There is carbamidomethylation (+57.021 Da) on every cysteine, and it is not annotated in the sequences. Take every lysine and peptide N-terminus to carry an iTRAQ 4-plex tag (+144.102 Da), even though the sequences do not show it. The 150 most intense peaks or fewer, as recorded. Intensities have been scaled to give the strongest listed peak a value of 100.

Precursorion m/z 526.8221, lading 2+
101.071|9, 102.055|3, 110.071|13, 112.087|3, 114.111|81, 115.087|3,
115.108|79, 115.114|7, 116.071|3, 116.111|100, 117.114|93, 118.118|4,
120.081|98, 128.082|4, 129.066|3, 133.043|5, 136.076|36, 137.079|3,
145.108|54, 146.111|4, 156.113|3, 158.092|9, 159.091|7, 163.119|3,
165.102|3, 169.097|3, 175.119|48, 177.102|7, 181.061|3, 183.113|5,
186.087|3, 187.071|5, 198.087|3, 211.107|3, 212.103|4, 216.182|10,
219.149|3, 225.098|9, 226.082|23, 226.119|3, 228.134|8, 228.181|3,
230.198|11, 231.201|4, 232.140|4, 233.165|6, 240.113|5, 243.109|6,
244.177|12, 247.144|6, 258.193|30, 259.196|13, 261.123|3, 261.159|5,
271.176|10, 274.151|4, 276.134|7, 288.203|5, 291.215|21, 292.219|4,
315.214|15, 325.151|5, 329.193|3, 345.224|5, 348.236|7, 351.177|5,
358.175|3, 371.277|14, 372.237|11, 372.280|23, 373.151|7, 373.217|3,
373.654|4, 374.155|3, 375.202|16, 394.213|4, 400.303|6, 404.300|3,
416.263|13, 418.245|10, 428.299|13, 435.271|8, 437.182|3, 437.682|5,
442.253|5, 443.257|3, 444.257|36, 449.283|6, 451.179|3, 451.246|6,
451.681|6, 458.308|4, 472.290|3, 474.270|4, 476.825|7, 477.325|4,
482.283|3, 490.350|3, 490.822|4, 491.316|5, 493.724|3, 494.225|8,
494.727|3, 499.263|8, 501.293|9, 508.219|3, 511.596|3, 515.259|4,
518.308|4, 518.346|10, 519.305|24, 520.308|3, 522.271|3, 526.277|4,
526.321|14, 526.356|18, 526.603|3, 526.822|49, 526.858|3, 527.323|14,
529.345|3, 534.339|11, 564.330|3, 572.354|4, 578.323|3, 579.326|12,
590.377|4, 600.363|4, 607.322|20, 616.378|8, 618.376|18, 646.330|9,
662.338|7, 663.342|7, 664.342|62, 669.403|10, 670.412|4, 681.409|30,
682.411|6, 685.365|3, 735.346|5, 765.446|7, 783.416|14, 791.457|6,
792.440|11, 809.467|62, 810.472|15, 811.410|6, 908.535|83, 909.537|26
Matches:
1) VQFVFLR - 99%
Modified residues: only the fixed ones
Formula: C49[13C]3H81N12[15N]O10
Precursor error: -0.4 ppm
Share of listed intensity explained: 51%
Source protein: GDP-Man:Man(3)GlcNAc(2)-PP-Dol alpha-1,2-mannosyltransferase (Alg11, Q3TZM9)
Taxon: Mus musculus
Precursor neutral mass: 1051.630 Da
Termini: one end was not made by the enzyme
Fragment assignments: 116.111 tag reporter | 120.081 F immonium | 117.114 tag reporter | 114.111 tag reporter | 115.108 tag reporter | 809.467 y6+ | 145.108 whole tag | 526.822 parent++ | 175.119 y1+ | 681.409 y5+ | 519.305 b3+ | 618.376 b4+ | 375.202 int QFV | 810.472 y6+ iso1 | 527.323 parent++ iso1 | 244.177 b1+ | 792.440 y6-NH3+ | 372.237 b2+ | 534.339 y4+ | 216.182 a1+ | 418.245 y3-NH3+ | 271.176 y2-NH3+ | 158.092 y1-NH3+ | 101.071 Q immonium | 501.293 b3-H2O+ | 435.271 y3+ | 115.114 tag reporter | 765.446 b5+ | 682.411 y5+ iso1 | 288.203 y2+ | 600.363 b4-H2O+ | 518.308 parent-NH3++ | 394.213 int FVF | 118.118 tag reporter iso1 | 590.377 a4+ | 146.111 whole tag iso1 | 112.087 R-NH3 immonium | 520.308 b3+ iso1 | 522.271 int QFVF

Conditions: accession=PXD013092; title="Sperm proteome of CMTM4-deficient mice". This one is from Mus musculus. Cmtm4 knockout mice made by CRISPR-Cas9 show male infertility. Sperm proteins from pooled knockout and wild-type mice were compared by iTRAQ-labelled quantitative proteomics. Sample details: material: sperm; itraq mix: Cmtm4 knockout and wild type. Proteins were subjected to digestion with trypsin. Instrument | Q Exactive.